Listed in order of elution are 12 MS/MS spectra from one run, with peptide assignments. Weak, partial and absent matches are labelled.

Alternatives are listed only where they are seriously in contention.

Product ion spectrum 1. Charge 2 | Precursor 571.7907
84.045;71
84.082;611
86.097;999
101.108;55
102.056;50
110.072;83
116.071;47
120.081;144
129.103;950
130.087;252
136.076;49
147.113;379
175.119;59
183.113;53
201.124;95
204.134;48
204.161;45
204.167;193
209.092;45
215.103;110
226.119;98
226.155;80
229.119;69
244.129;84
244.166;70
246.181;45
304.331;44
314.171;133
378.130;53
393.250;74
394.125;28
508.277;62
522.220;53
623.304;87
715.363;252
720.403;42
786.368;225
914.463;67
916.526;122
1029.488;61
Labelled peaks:
| m/z | ion |
|---|---|
| 84.082 | imm(K-NH3) |
| 86.097 | imm(L/I) |
| 101.108 | imm(K) |
| 120.081 | imm(F) |
| 129.103 | y1-H2O |
| 130.087 | y1-NH3 |
| 136.076 | imm(Y) |
| 147.113 | y1 |
| 201.124 | a2 |
| 229.119 | b2 |
| 244.129 | DK internal |
| 246.181 | y2 |
| 378.130 | DDF internal |
| 393.250 | y3 |
| 394.125 | YDD internal |
| 508.277 | y4 |
| 522.220 | DKYD internal |
| 623.304 | y5 |
| 786.368 | y6 |
| 914.463 | y7 |
| 1029.488 | y8 |
Peptide matches:
1. IDKYDDFVK	near certain
Modified residues: none
Chemical formula: C53H79N11O17
Error: +1.1 ppm
Bonds covered: 8 of 8

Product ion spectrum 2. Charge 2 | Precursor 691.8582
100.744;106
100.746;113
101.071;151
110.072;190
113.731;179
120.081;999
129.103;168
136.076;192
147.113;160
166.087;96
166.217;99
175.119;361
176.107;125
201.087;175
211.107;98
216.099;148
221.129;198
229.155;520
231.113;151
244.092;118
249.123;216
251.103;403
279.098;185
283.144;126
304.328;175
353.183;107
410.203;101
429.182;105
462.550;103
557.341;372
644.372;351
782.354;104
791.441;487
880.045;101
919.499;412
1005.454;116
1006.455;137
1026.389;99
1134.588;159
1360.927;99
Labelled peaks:
| m/z | ion |
|---|---|
| 101.071 | imm(Q) |
| 120.081 | imm(F) |
| 175.119 | y1 |
| 216.099 | SQ internal |
| 221.129 | a2 |
| 231.113 | b2-H2O |
| 249.123 | b2 |
| 557.341 | y5 |
| 644.372 | y6 |
| 791.441 | y7 |
| 919.499 | y8 |
| 1134.588 | y10 |
Peptide matches:
1. FTSQQFSPVSVR	near certain
Modified residues: none
Chemical formula: C62H95N17O19
Error: +2.0 ppm
Bonds covered: 6 of 11

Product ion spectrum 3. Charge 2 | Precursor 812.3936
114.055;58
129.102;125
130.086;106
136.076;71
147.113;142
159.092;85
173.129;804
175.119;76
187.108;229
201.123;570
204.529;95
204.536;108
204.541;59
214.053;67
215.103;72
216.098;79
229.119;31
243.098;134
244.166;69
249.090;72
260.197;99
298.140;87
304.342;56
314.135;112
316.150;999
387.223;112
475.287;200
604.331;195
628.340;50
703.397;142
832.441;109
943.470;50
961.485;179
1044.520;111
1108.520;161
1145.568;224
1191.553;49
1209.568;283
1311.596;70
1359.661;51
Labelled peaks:
| m/z | ion |
|---|---|
| 129.102 | y1-H2O |
| 130.086 | y1-NH3 |
| 147.113 | y1 |
| 173.129 | a2 |
| 187.108 | DV-CO internal |
| 201.123 | b2 |
| 215.103 | DV internal |
| 216.098 | SQ internal |
| 229.119 | LD internal |
| 249.090 | TM(ox) internal |
| 260.197 | y2 |
| 298.140 | b3-H2O |
| 316.150 | b3 |
| 475.287 | y4 |
| 604.331 | y5 |
| 703.397 | y6 |
| 832.441 | y7 |
| 943.470 | y8-H2O |
| 961.485 | y8 |
| 1044.520 | y9-CH4SO |
| 1108.520 | y9 |
| 1145.568 | y10-CH4SO |
| 1191.553 | y10-H2O |
| 1209.568 | y10 |
| 1359.661 | y12-CH4SO |
Peptide matches:
1. SLDVTM(ox)EEVESQIK	near certain
Modified residues: oxidation on M6
Chemical formula: C67H114N16O28S
Error: +1.1 ppm
Bonds covered: 11 of 13

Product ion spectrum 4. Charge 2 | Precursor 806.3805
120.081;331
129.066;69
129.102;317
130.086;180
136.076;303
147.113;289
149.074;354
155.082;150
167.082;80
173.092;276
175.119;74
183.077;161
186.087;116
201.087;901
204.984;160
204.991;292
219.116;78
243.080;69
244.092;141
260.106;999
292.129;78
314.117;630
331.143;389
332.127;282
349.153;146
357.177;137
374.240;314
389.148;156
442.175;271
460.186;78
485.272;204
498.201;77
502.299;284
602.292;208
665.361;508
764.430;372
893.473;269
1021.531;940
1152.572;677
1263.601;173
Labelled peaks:
| m/z | ion |
|---|---|
| 129.066 | GA internal |
| 129.102 | y1-H2O |
| 130.086 | y1-NH3 |
| 136.076 | imm(Y) |
| 147.113 | y1 |
| 173.092 | a2 |
| 183.077 | b2-H2O |
| 201.087 | b2 |
| 260.106 | MQ internal |
| 292.129 | YQ internal |
| 314.117 | b3-H2O |
| 331.143 | AMQ internal |
| 332.127 | b3 |
| 357.177 | GAEV internal |
| 374.240 | y3 |
| 389.148 | MGAE internal |
| 442.175 | b4-H2O |
| 460.186 | b4 |
| 485.272 | y4-NH3 |
| 502.299 | y4 |
| 665.361 | y5 |
| 764.430 | y6 |
| 893.473 | y7 |
| 1021.531 | y9 |
| 1152.572 | y10 |
| 1263.601 | y11-NH3 |
Peptide matches:
1. EAMQMGAEVYQNLK	near certain
Modified residues: none
Chemical formula: C68H110N18O23S2
Error: +2.0 ppm
Bonds covered: 10 of 13

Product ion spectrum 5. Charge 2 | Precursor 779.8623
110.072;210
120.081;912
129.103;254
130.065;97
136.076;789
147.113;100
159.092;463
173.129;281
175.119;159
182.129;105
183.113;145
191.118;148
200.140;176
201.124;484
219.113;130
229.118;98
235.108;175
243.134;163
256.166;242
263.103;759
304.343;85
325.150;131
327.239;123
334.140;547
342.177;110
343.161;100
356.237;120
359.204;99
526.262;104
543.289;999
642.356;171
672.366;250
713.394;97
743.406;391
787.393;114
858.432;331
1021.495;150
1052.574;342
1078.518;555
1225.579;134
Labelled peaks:
| m/z | ion |
|---|---|
| 120.081 | imm(F) |
| 136.076 | imm(Y) |
| 173.129 | TV-CO internal |
| 175.119 | y1 |
| 183.113 | TV-H2O internal |
| 191.118 | AF-CO internal |
| 201.124 | TV internal |
| 219.113 | AF internal |
| 235.108 | a2 |
| 263.103 | b2 |
| 334.140 | b3 |
| 342.177 | y3-NH3 |
| 359.204 | y3 |
| 526.262 | y5-NH3 |
| 543.289 | y5 |
| 642.356 | y6 |
| 743.406 | y7 |
| 858.432 | y8 |
| 1021.495 | y9 |
| 1078.518 | y10 |
| 1225.579 | y11 |
Peptide matches:
1. FDAFGYDTVPSPSR	near certain
Modified residues: none
Chemical formula: C71H99N17O23
Error: +0.0 ppm
Bonds covered: 10 of 13

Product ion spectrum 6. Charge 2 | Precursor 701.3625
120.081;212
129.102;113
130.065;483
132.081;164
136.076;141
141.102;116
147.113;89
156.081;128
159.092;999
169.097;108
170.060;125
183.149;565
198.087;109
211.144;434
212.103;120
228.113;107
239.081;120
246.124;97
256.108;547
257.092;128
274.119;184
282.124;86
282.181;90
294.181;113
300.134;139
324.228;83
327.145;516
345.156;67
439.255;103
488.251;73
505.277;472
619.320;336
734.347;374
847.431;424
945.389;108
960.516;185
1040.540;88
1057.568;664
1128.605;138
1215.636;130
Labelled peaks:
| m/z | ion |
|---|---|
| 120.081 | imm(F) |
| 129.102 | y1-H2O |
| 141.102 | AP-CO internal |
| 147.113 | y1 |
| 159.092 | imm(W) |
| 169.097 | AP internal |
| 183.149 | PL-CO internal |
| 211.144 | PL internal |
| 212.103 | NP internal |
| 246.124 | a2 |
| 256.108 | b2-H2O |
| 274.119 | b2 |
| 282.181 | APL internal |
| 294.181 | y2 |
| 324.228 | PLI internal |
| 327.145 | b3-H2O |
| 345.156 | b3 |
| 439.255 | PLID internal |
| 488.251 | y4-NH3 |
| 505.277 | y4 |
| 619.320 | y5 |
| 734.347 | y6 |
| 847.431 | y7 |
| 960.516 | y8 |
| 1040.540 | y9-NH3 |
| 1057.568 | y9 |
| 1128.605 | y10 |
| 1215.636 | y11 |
Peptide matches:
1. WSAPLIDNPNFK	near certain
Modified residues: none
Chemical formula: C66H96N16O18
Error: +1.1 ppm
Bonds covered: 10 of 11

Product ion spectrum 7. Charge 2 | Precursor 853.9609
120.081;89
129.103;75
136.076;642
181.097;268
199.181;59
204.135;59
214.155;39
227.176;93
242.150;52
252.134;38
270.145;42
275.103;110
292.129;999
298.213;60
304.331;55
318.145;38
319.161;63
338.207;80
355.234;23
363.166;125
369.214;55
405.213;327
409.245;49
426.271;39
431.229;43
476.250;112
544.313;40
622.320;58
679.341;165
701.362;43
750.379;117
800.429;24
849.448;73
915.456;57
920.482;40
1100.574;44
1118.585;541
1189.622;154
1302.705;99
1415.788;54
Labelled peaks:
| m/z | ion |
|---|---|
| 120.081 | imm(F) |
| 129.103 | y1-H2O |
| 136.076 | imm(Y) |
| 199.181 | IL-CO internal |
| 204.135 | y2 |
| 214.155 | QI-CO internal |
| 227.176 | IL internal |
| 242.150 | QI internal |
| 252.134 | APT-H2O internal |
| 270.145 | APT internal |
| 275.103 | b2-NH3 |
| 292.129 | b2 |
| 298.213 | ILA internal |
| 319.161 | y3 |
| 355.234 | QIL internal |
| 369.214 | PTAV internal |
| 405.213 | b3 |
| 426.271 | QILA internal |
| 622.320 | y6 |
| 679.341 | y7 |
| 750.379 | y8 |
| 849.448 | y9 |
| 920.482 | y10 |
| 1100.574 | y12-H2O |
| 1118.585 | y12 |
| 1189.622 | y13 |
| 1302.705 | y14 |
| 1415.788 | y15 |
Peptide matches:
1. YQILAPTAVAGGFVDGK	near certain
Modified residues: none
Chemical formula: C79H123N19O23
Error: +1.9 ppm
Bonds covered: 11 of 16

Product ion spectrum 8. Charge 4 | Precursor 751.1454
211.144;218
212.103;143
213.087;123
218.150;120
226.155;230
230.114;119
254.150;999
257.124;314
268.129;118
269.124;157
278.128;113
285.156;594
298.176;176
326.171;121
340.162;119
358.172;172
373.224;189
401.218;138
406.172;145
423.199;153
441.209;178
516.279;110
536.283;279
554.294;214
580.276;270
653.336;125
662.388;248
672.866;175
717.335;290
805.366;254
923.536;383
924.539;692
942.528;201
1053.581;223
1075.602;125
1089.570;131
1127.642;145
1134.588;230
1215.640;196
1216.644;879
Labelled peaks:
| m/z | ion |
|---|---|
| 218.150 | y2 |
| 254.150 | PGV internal |
| 257.124 | b3 |
| 340.162 | b4-H2O |
| 358.172 | b4 |
| 401.218 | PGVF internal |
| 441.209 | b5-H2O |
| 516.279 | y5-CH4SO |
| 554.294 | b6-H2O |
| 580.276 | y5 |
| 653.336 | y6-CH4SO |
| 717.335 | y6 |
| 1215.640 | y22++ |
Peptide matches:
1. AGQTTLPGVFTAQIRPDVVSFVHTNM(ox)AK	toss-up

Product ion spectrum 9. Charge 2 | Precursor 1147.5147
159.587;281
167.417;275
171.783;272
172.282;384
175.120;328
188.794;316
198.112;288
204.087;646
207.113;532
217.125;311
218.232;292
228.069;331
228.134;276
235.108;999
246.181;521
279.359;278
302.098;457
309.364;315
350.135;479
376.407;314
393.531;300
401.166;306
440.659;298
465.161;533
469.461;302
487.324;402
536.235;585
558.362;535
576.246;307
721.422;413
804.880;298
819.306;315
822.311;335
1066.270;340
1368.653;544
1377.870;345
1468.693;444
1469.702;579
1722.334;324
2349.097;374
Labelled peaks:
| m/z | ion |
|---|---|
| 207.113 | a2 |
| 235.108 | b2 |
| 246.181 | y2 |
| 302.098 | ADD internal |
| 350.135 | b3 |
| 401.166 | ADDV internal |
| 465.161 | b4 |
| 487.324 | y4 |
| 558.362 | y5 |
| 721.422 | y6 |
| 1468.693 | y12 |
| 1469.702 | y12 iso1 |
Peptide matches:
1. YADDVDFTC(cam)ELDEYAQLVK	very likely
Modified residues: carbamidomethylation on C9
Chemical formula: C101H148N22O37S
Error: +2.3 ppm
Bonds covered: 8 of 18

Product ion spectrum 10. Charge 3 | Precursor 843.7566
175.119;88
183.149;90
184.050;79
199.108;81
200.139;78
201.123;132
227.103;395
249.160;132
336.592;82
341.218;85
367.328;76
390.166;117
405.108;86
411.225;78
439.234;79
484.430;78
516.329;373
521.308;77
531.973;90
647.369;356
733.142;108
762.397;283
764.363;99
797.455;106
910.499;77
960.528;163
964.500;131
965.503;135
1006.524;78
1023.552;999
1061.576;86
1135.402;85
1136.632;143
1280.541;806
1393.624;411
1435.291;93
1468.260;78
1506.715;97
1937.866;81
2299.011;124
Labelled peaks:
| m/z | ion |
|---|---|
| 199.108 | PE-CO internal |
| 227.103 | PE internal |
| 390.166 | PEY internal |
| 405.108 | C(cam)ED internal |
| 516.329 | b4 |
| 521.308 | y4 |
| 647.369 | b5 |
| 762.397 | b6 |
| 764.363 | PEYLNF internal |
| 797.455 | y6 |
| 1006.524 | y8-NH3 |
| 1023.552 | y8 |
| 1136.632 | y9 |
| 1280.541 | b10 |
| 1393.624 | b11 |
| 1506.715 | b12 |
Peptide matches:
1. RVFIMDNC(cam)EDIIPEYLNFIK	very likely
Modified residues: carbamidomethylation on C8
Chemical formula: C115H177N27O33S2
Error: +1.4 ppm
Bonds covered: 8 of 19

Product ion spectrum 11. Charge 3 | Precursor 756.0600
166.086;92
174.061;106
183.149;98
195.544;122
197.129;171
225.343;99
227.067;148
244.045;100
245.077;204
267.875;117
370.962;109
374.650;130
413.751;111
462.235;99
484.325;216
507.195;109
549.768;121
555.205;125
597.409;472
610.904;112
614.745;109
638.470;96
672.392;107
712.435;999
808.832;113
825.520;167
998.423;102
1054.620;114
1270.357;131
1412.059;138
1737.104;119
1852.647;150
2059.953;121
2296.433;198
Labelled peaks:
| m/z | ion |
|---|---|
| 227.067 | b2-H2O |
| 245.077 | b2 |
| 484.325 | y4 |
| 555.205 | b5-H2O |
| 597.409 | y5 |
| 712.435 | y6 |
| 825.520 | y7 |
Peptide matches:
1. EDVNDLLHLDNYIDLVIPR	very likely
Modified residues: none
Chemical formula: C101H160N26O33
Error: -2.6 ppm
Bonds covered: 5 of 18

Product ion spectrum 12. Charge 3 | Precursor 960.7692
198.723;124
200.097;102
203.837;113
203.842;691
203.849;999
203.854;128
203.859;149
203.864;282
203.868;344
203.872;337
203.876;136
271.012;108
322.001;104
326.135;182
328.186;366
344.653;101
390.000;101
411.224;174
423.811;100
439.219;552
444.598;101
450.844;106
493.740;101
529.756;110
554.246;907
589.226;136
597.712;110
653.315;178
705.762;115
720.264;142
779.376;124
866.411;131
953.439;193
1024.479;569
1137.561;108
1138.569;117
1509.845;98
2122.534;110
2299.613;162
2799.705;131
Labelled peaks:
| m/z | ion |
|---|---|
| 326.135 | b3 |
| 328.186 | DVL internal |
| 411.224 | a4 |
| 439.219 | b4 |
| 554.246 | b5 |
| 589.226 | PFDDN internal |
| 653.315 | b6 |
| 720.264 | PFDDNM internal |
| 779.376 | y7 |
| 866.411 | y8 |
| 953.439 | y9 |
| 1024.479 | b9 |
| 1137.561 | y11 |
| 1138.569 | y11 iso1 |
Peptide matches:
1. (pyro)-QDVLDVAWNPFDDNMIASSSEDTTVK	very likely
Modified residues: cyclisation to pyroglutamate on the N-terminus
Chemical formula: C124H186N30O47S
Error: +1.7 ppm
Bonds covered: 9 of 25

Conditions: Cleaved with trypsin. Acquired on Q Exactive.